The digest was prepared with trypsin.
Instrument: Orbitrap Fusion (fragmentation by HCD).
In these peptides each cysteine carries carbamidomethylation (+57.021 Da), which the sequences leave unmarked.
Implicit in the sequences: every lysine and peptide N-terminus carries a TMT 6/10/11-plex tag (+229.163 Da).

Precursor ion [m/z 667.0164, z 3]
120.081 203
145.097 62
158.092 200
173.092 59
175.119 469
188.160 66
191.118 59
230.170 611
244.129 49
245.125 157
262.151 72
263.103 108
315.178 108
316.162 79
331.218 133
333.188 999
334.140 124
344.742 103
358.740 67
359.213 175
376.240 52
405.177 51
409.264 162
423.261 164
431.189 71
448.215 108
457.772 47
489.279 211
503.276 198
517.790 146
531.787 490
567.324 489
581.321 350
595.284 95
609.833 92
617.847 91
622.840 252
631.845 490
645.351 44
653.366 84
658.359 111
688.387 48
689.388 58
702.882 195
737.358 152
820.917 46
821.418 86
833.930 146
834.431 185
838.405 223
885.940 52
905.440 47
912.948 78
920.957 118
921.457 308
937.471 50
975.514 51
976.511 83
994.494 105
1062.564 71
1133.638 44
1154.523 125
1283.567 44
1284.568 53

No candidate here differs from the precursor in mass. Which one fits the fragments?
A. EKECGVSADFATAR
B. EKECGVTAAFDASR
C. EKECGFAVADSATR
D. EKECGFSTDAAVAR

B, i.e. EKECGVTAAFDASR. b and y ions matched to peaks: 15 for A, 22 for B, 13 for C and 13 for D.

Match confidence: 99%
Annotation:
- 175.12: y1
- 262.15: y2
- 333.19: y3
- 448.22: y4
- 595.28: y5
- 737.36: y7
- 838.41: y8
- 937.47: y9
- 994.49: y10
- 1154.52: y11
- 1283.57: y12
- 820.92: y13(2+)
- 359.21: b1
- 358.74: b2(2+)
- 423.26: b3(2+)
- 503.28: b4(2+)
- 1062.56: b5
- 531.79: b5(2+)
- 581.32: b6(2+)
- 631.85: b7(2+)
- 702.88: b9(2+)
- 833.93: b11(2+)
- 158.09: y1-NH3
- 245.13: y2-NH3
- 315.18: y3-H2O
- 316.16: y3-NH3
- 431.19: y4-NH3
- 622.84: b7-H2O(2+)
- 658.36: b8-H2O(2+)
- 331.22: a1
- 145.10: internal-TA-CO
- 173.09: internal-TA
- 244.13: internal-TAA
- 263.10: internal-FD
- 334.14: internal-AFD
- 405.18: internal-AAFD
- 120.08: Imm-F
- 230.17: tag ion
- 821.42: y13(2+) 13C
- 834.43: b11(2+) 13C
- 1284.57: y12 13C